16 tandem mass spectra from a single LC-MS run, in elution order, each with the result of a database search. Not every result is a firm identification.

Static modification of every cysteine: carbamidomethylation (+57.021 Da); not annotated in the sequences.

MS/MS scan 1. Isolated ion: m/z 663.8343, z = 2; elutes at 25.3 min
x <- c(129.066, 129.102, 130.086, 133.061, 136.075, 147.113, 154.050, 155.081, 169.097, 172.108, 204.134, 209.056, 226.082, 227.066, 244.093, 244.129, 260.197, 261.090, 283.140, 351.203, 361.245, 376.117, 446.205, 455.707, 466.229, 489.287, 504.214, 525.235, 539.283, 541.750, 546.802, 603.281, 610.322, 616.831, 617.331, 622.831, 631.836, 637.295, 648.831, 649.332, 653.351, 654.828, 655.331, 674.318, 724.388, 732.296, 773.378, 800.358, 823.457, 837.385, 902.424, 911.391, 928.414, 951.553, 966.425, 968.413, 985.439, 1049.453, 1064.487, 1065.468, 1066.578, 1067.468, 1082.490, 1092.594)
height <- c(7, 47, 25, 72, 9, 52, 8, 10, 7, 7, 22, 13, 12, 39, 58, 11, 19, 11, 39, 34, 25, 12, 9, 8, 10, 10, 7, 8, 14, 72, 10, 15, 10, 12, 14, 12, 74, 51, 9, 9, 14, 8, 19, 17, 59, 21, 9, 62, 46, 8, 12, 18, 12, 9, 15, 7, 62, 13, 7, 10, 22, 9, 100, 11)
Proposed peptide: [+26.0157]-SM[+15.9949]DKVAYETLK - fairly confident, 85%; something unlisted - doubtful, 15%
Monoisotopic mass: 1325.6537 Da
Error: +0.3 ppm
Taxon: Flavobacterium johnsoniae
Order not fixed by the main ion series: S1-M2
Annotated peaks: y1-H2O+ (129.10), y1-NH3+ (130.09), immonium Y (136.08), y1+ (147.11), y2+ (260.20), b2+ (261.09), y3+ (361.25), b3+ (376.12), b4+ (504.21), b9-H2O++ (525.24), b5-CH4SO+ (539.28), b5+ (603.28), b6-CH4SO+ (610.32), prec-CH4SO++ (631.84), y5+ (653.35), prec-H2O++ (654.83), b6+ (674.32), y6+ (724.39), b7-CH4SO+ (773.38), y7+ (823.46), b7+ (837.39), b8-CH4SO+ (902.42), y8+ (951.55), b8+ (966.43), b9-H2O+ (1049.45), y9+ (1066.58), b9+ (1067.47)

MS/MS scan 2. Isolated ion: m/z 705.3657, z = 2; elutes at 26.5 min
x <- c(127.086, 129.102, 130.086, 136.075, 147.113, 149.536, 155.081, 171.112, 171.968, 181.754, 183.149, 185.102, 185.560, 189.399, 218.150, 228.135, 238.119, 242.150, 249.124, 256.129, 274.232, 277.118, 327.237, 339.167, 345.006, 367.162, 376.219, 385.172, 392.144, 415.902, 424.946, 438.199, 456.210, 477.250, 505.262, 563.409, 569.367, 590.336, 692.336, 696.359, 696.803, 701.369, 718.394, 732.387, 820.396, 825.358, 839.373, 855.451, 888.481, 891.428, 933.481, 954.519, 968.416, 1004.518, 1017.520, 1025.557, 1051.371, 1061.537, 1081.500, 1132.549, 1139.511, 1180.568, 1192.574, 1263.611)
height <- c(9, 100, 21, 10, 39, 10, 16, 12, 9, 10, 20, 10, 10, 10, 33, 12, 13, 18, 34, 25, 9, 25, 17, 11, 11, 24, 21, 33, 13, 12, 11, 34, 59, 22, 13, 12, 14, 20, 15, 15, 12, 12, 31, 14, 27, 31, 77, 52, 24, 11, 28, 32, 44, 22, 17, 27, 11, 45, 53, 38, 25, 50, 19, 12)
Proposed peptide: [+26.0157]-AGTEAVHQIAGMAK - leaning, 75%; something unlisted - doubtful, 25%
Annotated peaks: a2+ (127.09), y1-H2O+ (129.10), y1-NH3+ (130.09), y1+ (147.11), b2+ (155.08), int. AV (171.11), y2+ (218.15), a3+ (228.14), b3-H2O+ (238.12), int. QI (242.15), b3+ (256.13), b4-H2O+ (367.16), b4+ (385.17), b5-H2O+ (438.20), b5+ (456.21), y5+ (477.25), y6+ (590.34), b7+ (692.34), prec-H2O++ (696.36), y7-NH3+ (701.37), y7+ (718.39), b8+ (820.40), y8+ (855.45), b9+ (933.48), y9+ (954.52), b10+ (1004.52), y10+ (1025.56), b11+ (1061.54), b12+ (1192.57), b13+ (1263.61)

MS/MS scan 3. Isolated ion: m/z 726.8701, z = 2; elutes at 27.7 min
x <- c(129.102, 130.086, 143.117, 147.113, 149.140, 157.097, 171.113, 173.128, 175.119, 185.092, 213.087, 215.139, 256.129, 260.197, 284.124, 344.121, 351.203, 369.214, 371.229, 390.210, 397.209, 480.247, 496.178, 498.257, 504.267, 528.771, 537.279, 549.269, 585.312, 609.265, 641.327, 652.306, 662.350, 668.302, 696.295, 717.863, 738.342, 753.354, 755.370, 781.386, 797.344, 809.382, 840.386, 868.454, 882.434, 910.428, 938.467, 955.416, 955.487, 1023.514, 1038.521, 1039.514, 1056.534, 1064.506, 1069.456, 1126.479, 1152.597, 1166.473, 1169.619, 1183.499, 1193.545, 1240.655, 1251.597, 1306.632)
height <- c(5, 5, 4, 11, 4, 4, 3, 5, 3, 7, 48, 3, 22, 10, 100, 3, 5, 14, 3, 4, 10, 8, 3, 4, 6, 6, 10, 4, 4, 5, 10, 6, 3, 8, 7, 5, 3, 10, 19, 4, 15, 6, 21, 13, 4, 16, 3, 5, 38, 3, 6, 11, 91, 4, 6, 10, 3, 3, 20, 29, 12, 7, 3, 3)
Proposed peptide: [+26.0157]-EGAITSLNHDEIK - fairly confident, 85%; something unlisted - doubtful, 15%
Monoisotopic mass: 1451.7256 Da
Error: +0.0 ppm
Taxon: Flavobacterium johnsoniae
Order not fixed by the main ion series: E1-G2
Annotated peaks: y1-H2O+ (129.10), y1-NH3+ (130.09), y1+ (147.11), a2+ (185.09), b2+ (213.09), int. IT (215.14), a3+ (256.13), y2+ (260.20), b3+ (284.12), a4+ (369.21), y3-H2O+ (371.23), b4+ (397.21), b5-H2O+ (480.25), int. NHDE (496.18), b5+ (498.26), y4+ (504.27), y9++ (528.77), y10++ (585.31), y5+ (641.33), prec-H2O++ (717.86), y6-NH3+ (738.34), y6+ (755.37), y7+ (868.45), y8-NH3+ (938.47), y8+ (955.49), y9-H2O+ (1038.52), y9-NH3+ (1039.51), y9+ (1056.53), b10+ (1064.51), y10-NH3+ (1152.60), y10+ (1169.62), b11+ (1193.55), y11+ (1240.66), b12+ (1306.63)

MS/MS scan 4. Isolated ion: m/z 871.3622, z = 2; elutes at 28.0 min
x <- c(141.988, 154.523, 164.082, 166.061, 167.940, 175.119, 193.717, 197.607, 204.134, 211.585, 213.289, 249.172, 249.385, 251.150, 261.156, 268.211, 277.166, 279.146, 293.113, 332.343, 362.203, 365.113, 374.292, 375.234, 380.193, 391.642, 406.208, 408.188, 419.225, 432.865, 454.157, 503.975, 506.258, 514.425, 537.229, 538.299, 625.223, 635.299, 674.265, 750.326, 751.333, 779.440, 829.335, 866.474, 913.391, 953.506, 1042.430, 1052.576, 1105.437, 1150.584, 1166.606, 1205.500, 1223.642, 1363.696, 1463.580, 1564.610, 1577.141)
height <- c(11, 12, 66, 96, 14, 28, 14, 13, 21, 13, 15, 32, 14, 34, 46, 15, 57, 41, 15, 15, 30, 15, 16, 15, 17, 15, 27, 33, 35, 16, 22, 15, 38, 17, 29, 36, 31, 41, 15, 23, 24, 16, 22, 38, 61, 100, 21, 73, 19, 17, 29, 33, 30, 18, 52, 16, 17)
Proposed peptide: [+27.9949]-HIEEYEYDESGTGGK - fairly confident, 85%; something unlisted - doubtful, 15%
Monoisotopic mass: 1740.7115 Da
Error: -0.9 ppm
Taxon: Flavobacterium johnsoniae
Order not fixed by the main ion series: G14-K15
Annotated peaks: b1+ (166.06), y2+ (204.13), a2+ (251.15), y3+ (261.16), b2+ (279.15), int. EY (293.11), y4+ (362.20), a3+ (380.19), b3+ (408.19), y5+ (419.23), y6+ (506.26), b4+ (537.23), y7+ (635.30), y8+ (750.33), b6+ (829.34), y9+ (913.39), y10+ (1042.43), y11+ (1205.50), y13+ (1463.58)

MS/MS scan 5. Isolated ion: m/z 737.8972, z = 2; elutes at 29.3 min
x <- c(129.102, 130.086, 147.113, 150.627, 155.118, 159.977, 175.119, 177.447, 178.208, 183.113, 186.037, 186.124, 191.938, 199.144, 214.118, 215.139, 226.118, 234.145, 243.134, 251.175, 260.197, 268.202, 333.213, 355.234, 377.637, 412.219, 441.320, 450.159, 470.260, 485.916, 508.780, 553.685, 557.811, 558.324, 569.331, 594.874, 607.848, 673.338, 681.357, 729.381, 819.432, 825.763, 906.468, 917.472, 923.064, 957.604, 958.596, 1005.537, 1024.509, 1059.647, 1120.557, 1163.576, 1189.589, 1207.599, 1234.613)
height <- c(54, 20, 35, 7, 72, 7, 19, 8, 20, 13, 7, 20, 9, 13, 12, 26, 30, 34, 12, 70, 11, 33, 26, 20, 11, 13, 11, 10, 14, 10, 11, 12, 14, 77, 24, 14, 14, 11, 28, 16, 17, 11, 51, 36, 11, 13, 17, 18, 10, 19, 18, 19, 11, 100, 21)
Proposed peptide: [+26.0157]-IKSDVSGGFPQVSK - fairly confident, 85%; something unlisted - doubtful, 15%
Monoisotopic mass: 1473.7827 Da
Error: -2.0 ppm
Taxon: Flavobacterium johnsoniae
Order not fixed by the main ion series: I1-K2, G7-F9, P10-Q11
Annotated peaks: y1-H2O+ (129.10), y1-NH3+ (130.09), y1+ (147.11), int. PQ (226.12), y2+ (234.15), b2-NH3+ (251.18), b2+ (268.20), y3+ (333.21), b3+ (355.23), int. PQVS (412.22), b4+ (470.26), y5+ (558.32), b5+ (569.33), prec-NH3++ (729.38), y8+ (819.43), y9+ (906.47), b9+ (917.47), y10+ (1005.54), y11+ (1120.56), y12-H2O+ (1189.59), y12+ (1207.60)

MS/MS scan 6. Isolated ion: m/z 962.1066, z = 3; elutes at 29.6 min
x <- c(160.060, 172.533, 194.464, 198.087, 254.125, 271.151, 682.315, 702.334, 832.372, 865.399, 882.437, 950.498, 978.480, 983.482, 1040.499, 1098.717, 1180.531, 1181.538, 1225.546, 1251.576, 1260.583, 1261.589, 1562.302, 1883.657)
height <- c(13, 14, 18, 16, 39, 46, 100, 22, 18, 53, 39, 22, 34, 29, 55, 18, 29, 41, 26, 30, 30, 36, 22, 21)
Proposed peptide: NRW[+15.9949]TGAYLSDAGTNTGYGTTVSGNNYK - doubtful, 35%; something unlisted - leaning, 65%
Annotated peaks: b2-NH3+ (254.13), b2+ (271.15), y6+ (682.32), b6+ (702.33), b16-H2O++ (832.37), b7+ (865.40), y8+ (882.44), b8+ (978.48), y9+ (983.48), y10+ (1040.50), b10+ (1180.53), b10+ 13C (1181.54), b11+ (1251.58), y12+ (1260.58), y12+ 13C (1261.59)

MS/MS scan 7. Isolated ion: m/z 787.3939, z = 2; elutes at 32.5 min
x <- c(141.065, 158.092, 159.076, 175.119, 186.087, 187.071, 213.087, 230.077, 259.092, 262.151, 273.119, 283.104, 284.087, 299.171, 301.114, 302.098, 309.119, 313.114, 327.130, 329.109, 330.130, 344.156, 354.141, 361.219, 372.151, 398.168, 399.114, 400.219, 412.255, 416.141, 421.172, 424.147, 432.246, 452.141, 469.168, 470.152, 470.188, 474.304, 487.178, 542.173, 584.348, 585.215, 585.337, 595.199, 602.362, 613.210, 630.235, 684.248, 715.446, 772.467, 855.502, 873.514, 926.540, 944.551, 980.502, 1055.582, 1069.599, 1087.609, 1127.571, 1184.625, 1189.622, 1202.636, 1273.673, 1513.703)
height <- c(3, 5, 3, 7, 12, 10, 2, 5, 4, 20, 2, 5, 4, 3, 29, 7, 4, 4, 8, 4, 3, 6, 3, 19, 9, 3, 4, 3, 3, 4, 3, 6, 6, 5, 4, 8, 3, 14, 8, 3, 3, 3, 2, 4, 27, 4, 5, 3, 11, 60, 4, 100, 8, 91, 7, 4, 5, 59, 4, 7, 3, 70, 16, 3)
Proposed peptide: ADNADE[+14.0157]ATGIQIVSR - fairly confident, 90%
Monoisotopic mass: 1572.7744 Da
Error: -0.7 ppm
Taxon: Flavobacterium johnsoniae
Order not fixed by the main ion series: A1-D2
Annotated peaks: y1-NH3+ (158.09), a2+ (159.08), y1+ (175.12), int. NA (186.09), b2+ (187.07), int. DN (230.08), int. DE[+14.0157] (259.09), y2+ (262.15), a3+ (273.12), b3-H2O+ (283.10), b3-NH3+ (284.09), int. GIQ (299.17), b3+ (301.11), int. ADE[+14.0157] (330.13), a4+ (344.16), b4-H2O+ (354.14), y3+ (361.22), b4+ (372.15), int. TGIQ (400.22), int. GIQI (412.26), int. DNAD (416.14), b5-H2O+ (469.17), b5-NH3+ (470.15), y4+ (474.30), b5+ (487.18), y5-H2O+ (584.35), y5-NH3+ (585.34), y5+ (602.36), b6-NH3+ (613.21), b6+ (630.24), b7-NH3+ (684.25), y6+ (715.45), y7+ (772.47), y8-H2O+ (855.50), y8+ (873.51), y9-H2O+ (926.54), y9+ (944.55), y10-H2O+ (1069.60), y10+ (1087.61), y11-H2O+ (1184.63), y11+ (1202.64), y12+ (1273.67)

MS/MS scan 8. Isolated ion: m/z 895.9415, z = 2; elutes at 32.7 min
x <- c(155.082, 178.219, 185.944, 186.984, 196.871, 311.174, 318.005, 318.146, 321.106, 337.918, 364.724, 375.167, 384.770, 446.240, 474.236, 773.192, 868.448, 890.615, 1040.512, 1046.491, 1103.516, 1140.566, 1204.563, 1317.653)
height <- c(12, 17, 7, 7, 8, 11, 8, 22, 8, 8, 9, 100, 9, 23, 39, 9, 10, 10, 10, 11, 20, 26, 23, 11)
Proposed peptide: [+26.0157]-AGYGVITGGGPGIM[+15.9949]EAGNK - doubtful, 25%; [+26.0157]-AGYGVITGGGP[+15.9949]GIMEAGNK - doubtful, 15%; something unlisted - tentative, 60%
Annotated peaks for the leading candidate: b2+ (155.08), b3+ (318.15), b4+ (375.17), a5+ (446.24), b5+ (474.24), y9-CH4SO+ (868.45), y11+ (1046.49), y12+ (1103.52), y13-CH4SO+ (1140.57), y13+ (1204.56), y14+ (1317.65)

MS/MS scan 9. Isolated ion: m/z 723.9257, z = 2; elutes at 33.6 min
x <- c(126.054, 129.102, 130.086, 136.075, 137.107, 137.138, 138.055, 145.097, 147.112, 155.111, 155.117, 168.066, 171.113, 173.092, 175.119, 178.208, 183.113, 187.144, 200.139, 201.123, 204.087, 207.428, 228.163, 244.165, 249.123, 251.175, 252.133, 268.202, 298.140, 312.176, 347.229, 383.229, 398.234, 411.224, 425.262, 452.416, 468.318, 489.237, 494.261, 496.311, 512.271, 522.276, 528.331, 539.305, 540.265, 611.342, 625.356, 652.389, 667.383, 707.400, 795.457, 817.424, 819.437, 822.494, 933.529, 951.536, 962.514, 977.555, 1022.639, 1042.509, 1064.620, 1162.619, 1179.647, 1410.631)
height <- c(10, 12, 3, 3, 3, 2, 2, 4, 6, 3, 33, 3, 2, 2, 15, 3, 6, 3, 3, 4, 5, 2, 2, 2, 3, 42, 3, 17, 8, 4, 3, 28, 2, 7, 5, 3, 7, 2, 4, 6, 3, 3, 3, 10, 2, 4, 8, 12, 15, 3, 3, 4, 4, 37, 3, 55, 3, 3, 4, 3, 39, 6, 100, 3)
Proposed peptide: no confident match

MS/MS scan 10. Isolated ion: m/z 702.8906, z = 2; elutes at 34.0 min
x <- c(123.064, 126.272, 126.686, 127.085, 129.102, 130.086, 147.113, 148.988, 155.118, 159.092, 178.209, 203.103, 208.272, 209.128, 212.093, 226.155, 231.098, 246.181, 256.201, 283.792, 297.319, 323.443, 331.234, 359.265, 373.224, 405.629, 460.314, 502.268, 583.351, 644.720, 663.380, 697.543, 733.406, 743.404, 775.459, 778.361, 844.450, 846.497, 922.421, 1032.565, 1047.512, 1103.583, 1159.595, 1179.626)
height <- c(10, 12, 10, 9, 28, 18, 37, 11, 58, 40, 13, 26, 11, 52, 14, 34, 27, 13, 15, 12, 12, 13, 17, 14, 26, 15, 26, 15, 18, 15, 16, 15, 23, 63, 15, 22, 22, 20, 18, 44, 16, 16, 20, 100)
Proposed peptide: [+26.0157]-AKFEQLSDTLVK - fairly confident, 85%; something unlisted - doubtful, 15%
Monoisotopic mass: 1403.7660 Da
Error: +0.4 ppm
Taxon: Flavobacterium johnsoniae
Order not fixed by the main ion series: A1-K2, S7-D8
Annotated peaks: y1-H2O+ (129.10), y1-NH3+ (130.09), y1+ (147.11), b2-NH3+ (209.13), b2+ (226.16), y2+ (246.18), y3+ (359.27), b3+ (373.22), y4+ (460.31), b4+ (502.27), b6+ (743.40), y7+ (775.46), y9+ (1032.57), b10+ (1159.60), y10+ (1179.63)

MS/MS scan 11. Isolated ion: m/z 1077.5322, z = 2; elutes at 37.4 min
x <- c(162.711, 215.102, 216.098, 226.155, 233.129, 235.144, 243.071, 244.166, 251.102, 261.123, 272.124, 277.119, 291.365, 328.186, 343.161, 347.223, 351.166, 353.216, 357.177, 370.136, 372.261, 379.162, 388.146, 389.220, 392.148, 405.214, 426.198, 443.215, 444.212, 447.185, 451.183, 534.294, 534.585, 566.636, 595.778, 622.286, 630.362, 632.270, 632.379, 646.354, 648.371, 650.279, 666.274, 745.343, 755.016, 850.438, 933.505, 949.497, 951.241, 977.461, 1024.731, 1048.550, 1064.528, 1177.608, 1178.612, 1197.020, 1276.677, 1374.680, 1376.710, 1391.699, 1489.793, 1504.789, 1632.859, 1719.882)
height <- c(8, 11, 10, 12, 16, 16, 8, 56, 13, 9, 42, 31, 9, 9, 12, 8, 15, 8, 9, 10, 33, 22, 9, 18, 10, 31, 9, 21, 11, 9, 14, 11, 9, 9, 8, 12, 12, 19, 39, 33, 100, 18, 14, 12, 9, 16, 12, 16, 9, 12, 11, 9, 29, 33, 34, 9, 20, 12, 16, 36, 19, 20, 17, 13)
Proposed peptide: GDVYSGAIDVIDVSDP[+15.9949]YKPK - leaning, 70%; something unlisted - doubtful, 30%
Annotated peaks: int. DV (215.10), int. SGA (216.10), y2-H2O+ (226.16), y2+ (244.17), int. YS (251.10), b3+ (272.12), int. P[+15.9949]Y (277.12), int. IDV (328.19), int. GAID (357.18), y3+ (372.26), int. YSGA (379.16), int. YKP (389.22), int. DP[+15.9949]Y (392.15), int. P[+15.9949]YK (405.21), int. DVID (443.22), a7+ (622.29), b7-H2O+ (632.27), y5+ (648.37), b7+ (650.28), y7+ (850.44), y8+ (949.50), b10+ (977.46), y9+ (1064.53), y10+ (1177.61), y10+ 13C (1178.61), y11+ (1276.68), y12-NH3+ (1374.68), y12+ (1391.70), y13+ (1504.79), y15+ (1632.86), y16+ (1719.88)

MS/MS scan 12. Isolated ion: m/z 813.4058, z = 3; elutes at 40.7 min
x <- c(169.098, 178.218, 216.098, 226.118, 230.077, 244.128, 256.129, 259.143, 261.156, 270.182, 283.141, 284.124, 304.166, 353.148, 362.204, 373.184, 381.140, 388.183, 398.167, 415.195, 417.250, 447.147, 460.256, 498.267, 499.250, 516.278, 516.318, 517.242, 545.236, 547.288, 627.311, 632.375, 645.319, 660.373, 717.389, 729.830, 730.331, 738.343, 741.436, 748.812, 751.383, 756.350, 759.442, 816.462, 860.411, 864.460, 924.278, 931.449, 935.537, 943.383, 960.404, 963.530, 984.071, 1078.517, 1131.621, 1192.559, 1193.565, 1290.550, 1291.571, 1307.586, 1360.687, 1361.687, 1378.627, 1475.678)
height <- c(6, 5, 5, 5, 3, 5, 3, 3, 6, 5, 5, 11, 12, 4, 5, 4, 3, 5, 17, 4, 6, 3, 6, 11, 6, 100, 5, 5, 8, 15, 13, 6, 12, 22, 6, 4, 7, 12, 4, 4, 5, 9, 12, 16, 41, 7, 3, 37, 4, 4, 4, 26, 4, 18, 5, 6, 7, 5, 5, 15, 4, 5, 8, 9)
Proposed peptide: DKGFVIVGFPAN[+0.9840]NFASQEPGTNK - fairly confident, 85%; DKGFVIVGFPANN[+0.9840]FASQEPGTNK - doubtful, 10%
Monoisotopic mass: 2437.1914 Da
Error: +1.7 ppm
Taxon: Flavobacterium johnsoniae
Order not fixed by the main ion series: D1-K2, G3-V5, S16-Q17, P19-G20, N22-K23
Annotated peaks for the leading candidate: int. PA (169.10), b4-NH3++ (216.10), b2-H2O+ (226.12), int. N[+0.9840]N (230.08), b2+ (244.13), int. PGT (256.13), y2+ (261.16), int. IVG (270.18), b3-H2O+ (283.14), b3-NH3+ (284.12), int. GFV (304.17), y3+ (362.20), int. GFPA (373.18), int. PAN[+0.9840]N (398.17), int. GFVI (417.25), y5-H2O+ (498.27), y5-NH3+ (499.25), y5+ (516.28), int. PAN[+0.9840]NF (545.24), b5+ (547.29), y6-H2O+ (627.31), a6+ (632.38), y6+ (645.32), b6+ (660.37), y14-NH3++ (729.83), y14-NH3++ 13C (730.33), y14++ (738.34), b7-H2O+ (741.44), y7-NH3+ (756.35), b7+ (759.44), b8+ (816.46), y8+ (860.41), y9+ (931.45), a9+ (935.54), b9+ (963.53), y10+ (1078.52), b11+ (1131.62), y11+ (1192.56), y11+ 13C (1193.57), y12-NH3+ (1290.55), y12+ (1307.59), b13+ (1360.69), b13+ 13C (1361.69), y13+ (1378.63), y14+ (1475.68)

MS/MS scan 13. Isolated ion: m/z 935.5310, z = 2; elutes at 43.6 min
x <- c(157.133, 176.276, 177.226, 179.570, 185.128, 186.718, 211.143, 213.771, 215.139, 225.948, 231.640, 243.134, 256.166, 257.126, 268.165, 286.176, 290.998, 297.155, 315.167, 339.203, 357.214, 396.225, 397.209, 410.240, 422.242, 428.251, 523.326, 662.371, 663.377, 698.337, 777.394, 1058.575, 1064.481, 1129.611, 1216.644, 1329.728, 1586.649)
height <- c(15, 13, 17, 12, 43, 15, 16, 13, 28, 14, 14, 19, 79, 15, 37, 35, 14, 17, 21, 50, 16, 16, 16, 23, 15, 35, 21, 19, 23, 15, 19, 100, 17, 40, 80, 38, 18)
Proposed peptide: IAALTAISAPIAN[+0.9840]AETLTK - fairly confident, 85%; something unlisted - doubtful, 15%
Monoisotopic mass: 1869.0459 Da
Error: +0.8 ppm
Taxon: Flavobacterium johnsoniae
Order not fixed by the main ion series: I1-A2, L4-A6, P10-A12, A14-K19
Annotated peaks: a2+ (157.13), b2+ (185.13), int. PI (211.14), int. LT (215.14), b3+ (256.17), int. ALT-H2O (268.17), int. ALT (286.18), int. AALT (357.21), int. PIAN[+0.9840] (397.21), b6-H2O+ (523.33), y6+ (662.37), y7+ (777.39), y10+ (1058.58), y11+ (1129.61), y12+ (1216.64), y13+ (1329.73)

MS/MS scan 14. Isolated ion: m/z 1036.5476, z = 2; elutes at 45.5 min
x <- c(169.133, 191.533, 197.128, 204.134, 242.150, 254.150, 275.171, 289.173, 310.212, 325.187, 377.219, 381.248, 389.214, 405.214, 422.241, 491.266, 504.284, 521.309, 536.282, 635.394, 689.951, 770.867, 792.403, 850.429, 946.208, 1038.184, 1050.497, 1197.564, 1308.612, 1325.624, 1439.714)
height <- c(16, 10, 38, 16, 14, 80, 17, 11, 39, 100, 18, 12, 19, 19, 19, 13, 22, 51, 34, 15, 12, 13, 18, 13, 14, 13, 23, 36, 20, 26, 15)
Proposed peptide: [+26.0157]-LNAPVIIQFSNGGAQFNAGK - fairly confident, 85%; something unlisted - doubtful, 15%
Monoisotopic mass: 2071.0851 Da
Error: -2.1 ppm
Taxon: Flavobacterium johnsoniae
Order not fixed by the main ion series: L1-N2, S10-G12, G13-Q15, G19-K20
Annotated peaks: int. PV-CO (169.13), int. PV (197.13), y2+ (204.13), int. IQ (242.15), b2+ (254.15), y3+ (275.17), int. PVI (310.21), b3+ (325.19), int. APVI (381.25), y4+ (389.21), b4-NH3+ (405.21), b4+ (422.24), b5-NH3+ (504.28), b5+ (521.31), y5+ (536.28), y8+ (792.40), y11+ (1050.50), y12+ (1197.56), y13+ (1325.62)

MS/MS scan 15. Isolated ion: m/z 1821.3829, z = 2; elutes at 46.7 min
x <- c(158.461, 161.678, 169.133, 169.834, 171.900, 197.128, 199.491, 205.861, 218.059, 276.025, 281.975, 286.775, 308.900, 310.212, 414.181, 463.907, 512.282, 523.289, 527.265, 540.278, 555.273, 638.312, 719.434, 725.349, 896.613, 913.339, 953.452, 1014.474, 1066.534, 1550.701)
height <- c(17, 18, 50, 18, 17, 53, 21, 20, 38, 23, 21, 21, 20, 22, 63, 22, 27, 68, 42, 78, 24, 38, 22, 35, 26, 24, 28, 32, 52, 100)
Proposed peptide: GCPVIPGSANIPETVTSGQIIPFEYSTTSN[+0.9840]GVGYK - fairly confident, 90%
Monoisotopic mass: 3640.7607 Da
Error: -2.6 ppm
Taxon: Flavobacterium johnsoniae
Order not fixed by the main ion series: G1-C2, P3-V4, P6-N10, P12-I21, P22-Y25, S26-T28, G31-K35
Annotated peaks: int. PV-CO (169.13), int. PV (197.13), b2+ (218.06), int. PVI (310.21), b4+ (414.18), y5+ (523.29), b5+ (527.27), int. PGSANI (540.28), y6+ (638.31), y7+ (725.35), b10+ (953.45), y10+ (1014.47), b11+ (1066.53), y14+ (1550.70)

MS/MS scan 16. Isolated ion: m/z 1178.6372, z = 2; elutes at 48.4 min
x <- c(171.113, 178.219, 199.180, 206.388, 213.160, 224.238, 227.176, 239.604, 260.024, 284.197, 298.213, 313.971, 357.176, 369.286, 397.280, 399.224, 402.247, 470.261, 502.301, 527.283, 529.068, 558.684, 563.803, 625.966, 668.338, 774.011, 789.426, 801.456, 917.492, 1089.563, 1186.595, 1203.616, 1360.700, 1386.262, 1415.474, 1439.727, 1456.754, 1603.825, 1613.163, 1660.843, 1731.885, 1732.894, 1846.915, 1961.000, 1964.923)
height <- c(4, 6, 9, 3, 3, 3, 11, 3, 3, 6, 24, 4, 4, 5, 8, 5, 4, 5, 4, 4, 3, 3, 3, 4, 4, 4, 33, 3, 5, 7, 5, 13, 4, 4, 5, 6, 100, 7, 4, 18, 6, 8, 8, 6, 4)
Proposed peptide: IIAVLDAGFPGVNTAQPFE[+14.0157]NLR - fairly confident, 85%; something unlisted - doubtful, 15%
Monoisotopic mass: 2355.2587 Da
Error: +0.5 ppm
Taxon: Flavobacterium johnsoniae
Order not fixed by the main ion series: P10-V12, T14-A15, P17-E19, N20-R22
Annotated peaks: int. AV (171.11), a2+ (199.18), int. VL (213.16), b2+ (227.18), int. IAV (284.20), b3+ (298.21), int. LDAG (357.18), a4+ (369.29), b4+ (397.28), int. AVLD (399.22), y3+ (402.25), y6+ (789.43), y7+ (917.49), y9+ (1089.56), y10-NH3+ (1186.60), y10+ (1203.62), y13-NH3+ (1439.73), y13+ (1456.75), y14+ (1603.83), y15+ (1660.84), y16+ (1731.89), y16+ 13C (1732.89), y17+ (1846.92)

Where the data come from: Sample origin: Flavobacterium johnsoniae UW101. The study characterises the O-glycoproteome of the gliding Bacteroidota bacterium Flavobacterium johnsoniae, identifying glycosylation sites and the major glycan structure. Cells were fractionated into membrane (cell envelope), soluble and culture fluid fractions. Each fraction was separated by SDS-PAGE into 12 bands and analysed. The sample: strain: UW101; extract: SDS-PAGE gel bands, trypsin digest. Protease used: trypsin. The instrument was Orbitrap Fusion Lumos.